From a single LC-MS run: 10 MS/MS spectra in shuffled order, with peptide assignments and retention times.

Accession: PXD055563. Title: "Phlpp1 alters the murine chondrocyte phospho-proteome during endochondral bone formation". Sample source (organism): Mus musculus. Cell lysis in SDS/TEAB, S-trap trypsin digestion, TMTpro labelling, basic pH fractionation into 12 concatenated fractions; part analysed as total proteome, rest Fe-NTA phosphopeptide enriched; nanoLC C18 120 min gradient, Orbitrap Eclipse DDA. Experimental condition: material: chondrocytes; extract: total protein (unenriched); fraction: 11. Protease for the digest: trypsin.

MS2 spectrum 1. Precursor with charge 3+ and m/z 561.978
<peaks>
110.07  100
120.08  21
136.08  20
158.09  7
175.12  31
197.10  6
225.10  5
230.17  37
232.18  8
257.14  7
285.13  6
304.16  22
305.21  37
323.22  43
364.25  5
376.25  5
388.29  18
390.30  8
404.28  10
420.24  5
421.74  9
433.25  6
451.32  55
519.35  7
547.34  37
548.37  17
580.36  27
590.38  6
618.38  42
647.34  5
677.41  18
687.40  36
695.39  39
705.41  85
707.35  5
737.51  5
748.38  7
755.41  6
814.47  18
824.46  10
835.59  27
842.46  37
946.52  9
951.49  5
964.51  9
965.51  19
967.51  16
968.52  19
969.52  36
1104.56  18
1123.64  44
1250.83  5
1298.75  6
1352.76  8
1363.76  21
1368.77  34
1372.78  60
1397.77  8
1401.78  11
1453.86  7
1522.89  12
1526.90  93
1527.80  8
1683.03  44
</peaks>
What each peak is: 451.32 is y1, 580.36 is y2, 695.39 is y3, 547.34 is b2, 618.38 is b3, 705.41 is b4, 421.74 is b5^2+, 1104.56 is b7, 687.40 is b4-H2O, 824.46 is b5-H2O, 390.30 is a1, 519.35 is a2, 590.38 is a3, 677.41 is a4, 842.46 is p^2+, 110.07 is imm(H), 120.08 is imm(F), 305.21 is cleaved tag
Leading candidate: (tmtpro)-LEASHFDEK(tmtpro) (prob. 0.99)
Probable second peptide in the scan: (tmtpro)-K(tmtpro)VVTLTEER [z=3] - 175.12 is y1, 304.16 is y2, 647.34 is y5, 748.38 is y6, 946.52 is y8, 1250.83 is b6
Elution time: 60.3 minutes

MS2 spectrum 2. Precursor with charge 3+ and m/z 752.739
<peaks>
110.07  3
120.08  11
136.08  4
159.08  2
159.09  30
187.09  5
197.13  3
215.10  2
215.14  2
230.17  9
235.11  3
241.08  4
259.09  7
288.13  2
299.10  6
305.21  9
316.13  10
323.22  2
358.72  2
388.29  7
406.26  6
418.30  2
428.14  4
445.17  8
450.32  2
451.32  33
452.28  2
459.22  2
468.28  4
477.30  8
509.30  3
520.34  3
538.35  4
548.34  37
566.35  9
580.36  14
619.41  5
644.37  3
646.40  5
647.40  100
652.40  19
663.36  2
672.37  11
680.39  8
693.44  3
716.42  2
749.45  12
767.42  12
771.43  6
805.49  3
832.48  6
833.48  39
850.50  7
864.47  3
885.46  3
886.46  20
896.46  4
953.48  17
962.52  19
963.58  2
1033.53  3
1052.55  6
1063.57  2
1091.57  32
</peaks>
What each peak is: 451.32 is y1, 566.35 is y2, 680.39 is y3, 767.42 is y4, 896.46 is y5, 953.48 is y6, 1052.55 is y7, 406.26 is b1, 477.30 is b2, 548.34 is b3, 647.40 is b4, 833.48 is b5, 962.52 is b6, 1091.57 is b7, 663.36 is y3-NH3, 520.34 is a3, 619.41 is a4, 805.49 is a5, 1063.57 is a7, 241.08 is int(EE-H2O), 259.09 is int(EE), 288.13 is int(WE-CO), 316.13 is int(WE), 445.17 is int(WEE), 159.09 is imm(W), 305.21 is cleaved tag
Leading candidate: (tmtpro)-TAAVWEEIVGESNDK(tmtpro) (prob. 0.99)
Probable second peptide in the scan: (tmtpro)-FGYVDFESAEDLEK(tmtpro) [z=3] - 509.30 is b2, 580.36 is y2, 672.37 is b3, 693.44 is y3, 771.43 is b4, 886.46 is b5, 1033.53 is b6
Elution time: 105.7 minutes

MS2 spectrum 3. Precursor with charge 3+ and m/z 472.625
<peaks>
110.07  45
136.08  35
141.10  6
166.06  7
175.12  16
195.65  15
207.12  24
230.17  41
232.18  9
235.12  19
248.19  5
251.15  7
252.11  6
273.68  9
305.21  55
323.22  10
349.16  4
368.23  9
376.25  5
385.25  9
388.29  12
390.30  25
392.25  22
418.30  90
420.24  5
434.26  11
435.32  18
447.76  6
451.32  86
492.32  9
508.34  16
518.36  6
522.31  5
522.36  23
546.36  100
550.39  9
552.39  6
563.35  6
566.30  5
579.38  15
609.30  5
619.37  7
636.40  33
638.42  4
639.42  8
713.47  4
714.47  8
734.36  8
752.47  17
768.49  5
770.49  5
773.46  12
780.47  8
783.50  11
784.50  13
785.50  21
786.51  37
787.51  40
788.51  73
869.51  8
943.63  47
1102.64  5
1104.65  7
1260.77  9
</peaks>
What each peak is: 451.32 is y1, 522.36 is y2, 636.40 is y3, 773.46 is y4, 418.30 is b1, 546.36 is b2, 780.47 is b4, 447.76 is b5^2+, 619.37 is y3-NH3, 390.30 is a1, 518.36 is a2, 752.47 is a4, 349.16 is int(PHN), 110.07 is imm(H), 305.21 is cleaved tag
Leading candidate: (tmtpro)-IQPHNAK(tmtpro) (prob. 0.99)
Elution time: 36.8 minutes

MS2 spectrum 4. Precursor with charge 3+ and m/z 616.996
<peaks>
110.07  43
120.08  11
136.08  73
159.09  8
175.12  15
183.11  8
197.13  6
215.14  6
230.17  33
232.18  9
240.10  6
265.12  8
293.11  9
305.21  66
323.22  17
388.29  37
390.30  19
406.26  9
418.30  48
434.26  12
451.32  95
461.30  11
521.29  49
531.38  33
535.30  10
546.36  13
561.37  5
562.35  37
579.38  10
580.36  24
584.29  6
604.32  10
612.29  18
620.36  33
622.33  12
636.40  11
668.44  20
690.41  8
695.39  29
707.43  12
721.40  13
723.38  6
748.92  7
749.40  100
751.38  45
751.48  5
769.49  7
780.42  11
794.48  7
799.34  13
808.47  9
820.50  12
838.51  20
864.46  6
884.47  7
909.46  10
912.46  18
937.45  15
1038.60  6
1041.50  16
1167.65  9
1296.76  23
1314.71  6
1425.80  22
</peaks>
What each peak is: 451.32 is y1, 580.36 is y2, 695.39 is y3, 808.47 is y4, 406.26 is b1, 521.29 is b2, 620.36 is b3, 749.40 is b4, 912.46 is b5, 1041.50 is b6, 562.35 is y2-H2O, 721.40 is a4, 884.47 is a5, 136.08 is imm(Y), 305.21 is cleaved tag
Leading candidate: (tmtpro)-TDVEYELDEK(tmtpro) (prob. 0.99)
Elution time: 74.1 minutes

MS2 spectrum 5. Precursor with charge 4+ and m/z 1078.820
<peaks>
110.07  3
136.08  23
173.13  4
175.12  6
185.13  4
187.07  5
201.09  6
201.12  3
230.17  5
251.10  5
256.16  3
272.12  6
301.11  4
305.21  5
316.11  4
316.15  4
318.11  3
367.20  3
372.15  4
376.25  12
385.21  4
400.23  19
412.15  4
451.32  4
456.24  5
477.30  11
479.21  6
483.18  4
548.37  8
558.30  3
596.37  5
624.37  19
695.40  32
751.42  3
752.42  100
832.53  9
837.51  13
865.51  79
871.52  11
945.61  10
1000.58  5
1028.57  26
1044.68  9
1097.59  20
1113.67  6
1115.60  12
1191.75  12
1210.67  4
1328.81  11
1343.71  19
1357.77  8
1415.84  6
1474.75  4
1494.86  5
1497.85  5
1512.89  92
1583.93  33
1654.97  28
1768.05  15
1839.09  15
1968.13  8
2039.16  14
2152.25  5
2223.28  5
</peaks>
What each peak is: 175.12 is y1, 400.23 is y3, 832.53 is y4, 945.61 is y5, 1044.68 is y6, 1191.75 is y7, 596.37 is y7^2+, 1328.81 is y8, 1415.84 is y9, 1512.89 is y10, 1583.93 is y11, 1654.97 is y12, 1768.05 is y13, 1839.09 is y14, 1968.13 is y15, 2039.16 is y16, 2152.25 is y17, 2223.28 is y18, 376.25 is b1, 477.30 is b2, 624.37 is b3, 695.40 is b4, 752.42 is b5, 865.51 is b6, 1028.57 is b7, 1115.60 is b8, 1343.71 is b10, 1474.75 is b11, 1097.59 is b8-H2O, 1210.67 is b9-H2O, 837.51 is a6, 1000.58 is a7, 173.13 is int(SL-CO), 185.13 is int(AI), 187.07 is int(GE), 201.09 is int(AE), 201.12 is int(SL), 251.10 is int(YS), 256.16 is int(AIA), 272.12 is int(AEA), 301.11 is int(GDQ), 316.11 is int(GEE), 316.15 is int(SLD), 318.11 is int(MGE), 372.15 is int(GDQA), 385.21 is int(AIAE), 479.21 is int(YSLD), 110.07 is imm(H), 136.08 is imm(Y), 305.21 is cleaved tag
Leading candidate: (tmtpro)-ATFAGLYSLDMGEEGDQAIAEALAAPSHFVLK(tmtpro)PQR (prob. 0.99)
Elution time: 124.0 minutes

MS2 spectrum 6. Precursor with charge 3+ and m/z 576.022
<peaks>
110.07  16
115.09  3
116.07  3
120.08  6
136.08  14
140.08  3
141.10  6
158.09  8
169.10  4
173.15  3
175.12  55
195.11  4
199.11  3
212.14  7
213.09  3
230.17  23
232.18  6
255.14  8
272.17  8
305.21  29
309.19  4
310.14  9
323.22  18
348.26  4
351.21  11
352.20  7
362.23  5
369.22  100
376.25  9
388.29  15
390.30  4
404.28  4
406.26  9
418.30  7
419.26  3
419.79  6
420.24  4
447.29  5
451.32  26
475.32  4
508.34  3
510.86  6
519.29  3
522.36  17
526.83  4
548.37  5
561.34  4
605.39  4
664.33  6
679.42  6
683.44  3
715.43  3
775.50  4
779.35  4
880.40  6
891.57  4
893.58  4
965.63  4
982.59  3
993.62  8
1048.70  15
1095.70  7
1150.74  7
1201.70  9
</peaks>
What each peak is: 175.12 is y1, 272.17 is y2, 369.22 is y3, 406.26 is b1, 419.79 is b2^2+, 1048.70 is b4, 679.42 is b7^2+, 158.09 is y1-NH3, 255.14 is y2-NH3, 351.21 is y3-H2O, 352.20 is y3-NH3, 310.14 is int(PPD), 305.21 is cleaved tag
Leading candidate: (tmtpro)-TK(tmtpro)PLPPDPPR (prob. 0.99)
Elution time: 55.1 minutes

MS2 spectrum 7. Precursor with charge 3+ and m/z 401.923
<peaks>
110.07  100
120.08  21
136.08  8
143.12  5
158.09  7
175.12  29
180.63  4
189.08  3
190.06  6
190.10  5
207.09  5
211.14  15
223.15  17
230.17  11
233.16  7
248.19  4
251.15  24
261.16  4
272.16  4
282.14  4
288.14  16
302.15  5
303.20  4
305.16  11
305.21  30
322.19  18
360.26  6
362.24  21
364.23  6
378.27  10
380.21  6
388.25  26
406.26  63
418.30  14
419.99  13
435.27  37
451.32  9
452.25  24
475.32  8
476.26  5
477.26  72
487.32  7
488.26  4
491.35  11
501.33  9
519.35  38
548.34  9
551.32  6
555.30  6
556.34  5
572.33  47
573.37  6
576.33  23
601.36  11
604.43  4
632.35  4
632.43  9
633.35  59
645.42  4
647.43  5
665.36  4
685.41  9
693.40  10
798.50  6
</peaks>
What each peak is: 175.12 is y1, 322.19 is y2, 435.27 is y3, 572.33 is y4, 685.41 is y5, 798.50 is y6, 406.26 is b1, 519.35 is b2, 632.43 is b3, 158.09 is y1-NH3, 305.16 is y2-NH3, 555.30 is y4-NH3, 501.33 is b2-H2O, 378.27 is a1, 491.35 is a2, 604.43 is a3, 223.15 is int(IH-CO), 233.16 is int(LF-CO), 251.15 is int(IH), 261.16 is int(LF), 364.23 is int(LIH), 110.07 is imm(H), 120.08 is imm(F), 305.21 is cleaved tag
Leading candidate: (tmtpro)-TLIHLFR (prob. 0.99)
Elution time: 85.8 minutes

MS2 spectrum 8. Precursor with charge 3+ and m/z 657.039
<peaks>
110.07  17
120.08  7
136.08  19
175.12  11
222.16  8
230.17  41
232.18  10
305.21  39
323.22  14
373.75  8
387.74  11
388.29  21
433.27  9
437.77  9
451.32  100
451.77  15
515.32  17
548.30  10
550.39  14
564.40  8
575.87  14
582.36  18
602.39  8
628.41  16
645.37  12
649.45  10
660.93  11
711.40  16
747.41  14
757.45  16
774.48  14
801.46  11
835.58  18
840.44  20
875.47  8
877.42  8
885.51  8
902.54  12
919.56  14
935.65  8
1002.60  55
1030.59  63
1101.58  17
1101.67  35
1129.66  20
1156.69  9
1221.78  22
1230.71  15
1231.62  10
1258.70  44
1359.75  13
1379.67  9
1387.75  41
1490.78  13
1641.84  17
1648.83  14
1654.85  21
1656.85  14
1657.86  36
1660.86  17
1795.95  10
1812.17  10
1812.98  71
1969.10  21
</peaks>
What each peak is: 451.32 is y1, 582.36 is y2, 711.40 is y3, 840.44 is y4, 323.22 is b3^2+, 774.48 is b4, 387.74 is b4^2+, 902.54 is b5, 451.77 is b5^2+, 1030.59 is b6, 1129.66 is b7, 1258.70 is b8, 1387.75 is b9, 1490.78 is y10-H2O, 515.32 is b2-NH3, 628.41 is b3-NH3, 757.45 is b4-NH3, 885.51 is b5-NH3, 1002.60 is a6, 1101.67 is a7, 1230.71 is a8, 1359.75 is a9, 1969.10 is p, 305.21 is cleaved tag
Leading candidate: (tmtpro)-RALEQQVEEMK(tmtpro) (prob. 0.99)
Elution time: 70.3 minutes

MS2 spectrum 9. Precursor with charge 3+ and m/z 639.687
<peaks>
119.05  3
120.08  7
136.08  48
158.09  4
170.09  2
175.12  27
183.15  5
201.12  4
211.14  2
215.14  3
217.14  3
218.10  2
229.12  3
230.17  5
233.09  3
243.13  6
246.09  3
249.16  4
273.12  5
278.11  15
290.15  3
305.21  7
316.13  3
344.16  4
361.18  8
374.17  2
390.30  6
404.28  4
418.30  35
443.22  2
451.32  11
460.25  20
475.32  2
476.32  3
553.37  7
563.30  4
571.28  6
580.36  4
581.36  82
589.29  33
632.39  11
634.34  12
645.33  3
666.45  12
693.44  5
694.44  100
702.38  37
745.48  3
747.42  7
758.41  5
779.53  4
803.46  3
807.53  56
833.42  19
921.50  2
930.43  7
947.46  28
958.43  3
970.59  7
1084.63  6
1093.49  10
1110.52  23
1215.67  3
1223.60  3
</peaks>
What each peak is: 175.12 is y1, 290.15 is y2, 361.18 is y3, 460.25 is y4, 589.29 is y5, 702.38 is y6, 833.42 is y7, 947.46 is y8, 1110.52 is y9, 1223.60 is y10, 418.30 is b1, 581.36 is b2, 694.44 is b3, 807.53 is b4, 970.59 is b5, 1084.63 is b6, 1215.67 is b7, 158.09 is y1-NH3, 273.12 is y2-NH3, 344.16 is y3-NH3, 443.22 is y4-NH3, 571.28 is y5-H2O, 930.43 is y8-NH3, 1093.49 is y9-NH3, 390.30 is a1, 553.37 is a2, 666.45 is a3, 779.53 is a4, 201.12 is int(EV-CO), 215.14 is int(LE-CO), 218.10 is int(NM-CO), 229.12 is int(EV), 243.13 is int(LE), 246.09 is int(NM), 278.11 is int(YN), 374.17 is int(MLE), 136.08 is imm(Y), 305.21 is cleaved tag
Leading candidate: (tmtpro)-LYIIYNMLEVADR (prob. 0.99)
Elution time: 131.3 minutes

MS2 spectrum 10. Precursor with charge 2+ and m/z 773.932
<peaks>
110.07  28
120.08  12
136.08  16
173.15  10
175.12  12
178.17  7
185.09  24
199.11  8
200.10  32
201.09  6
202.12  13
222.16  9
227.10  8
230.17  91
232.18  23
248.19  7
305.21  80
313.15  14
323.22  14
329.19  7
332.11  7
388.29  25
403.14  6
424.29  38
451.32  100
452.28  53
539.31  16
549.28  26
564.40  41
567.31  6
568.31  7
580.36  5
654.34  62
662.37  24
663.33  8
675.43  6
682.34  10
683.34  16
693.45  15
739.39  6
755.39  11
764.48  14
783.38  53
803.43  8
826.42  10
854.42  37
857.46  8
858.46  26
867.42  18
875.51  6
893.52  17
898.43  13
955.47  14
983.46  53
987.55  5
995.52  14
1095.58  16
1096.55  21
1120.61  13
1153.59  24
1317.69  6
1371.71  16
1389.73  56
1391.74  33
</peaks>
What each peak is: 451.32 is y1, 564.40 is y2, 693.45 is y3, 764.48 is y4, 893.52 is y5, 1095.58 is y7, 452.28 is b1, 539.31 is b2, 654.34 is b3, 783.38 is b4, 854.42 is b5, 983.46 is b6, 1096.55 is b7, 675.43 is y3-H2O, 875.51 is y5-H2O, 424.29 is a1, 755.39 is a4, 826.42 is a5, 955.47 is a6, 201.09 is int(EA), 332.11 is int(SDE), 403.14 is int(SDEA), 120.08 is imm(F), 305.21 is cleaved tag
Leading candidate: (tmtpro)-FSDEAELK(tmtpro) (prob. 0.99)
Elution time: 72.5 minutes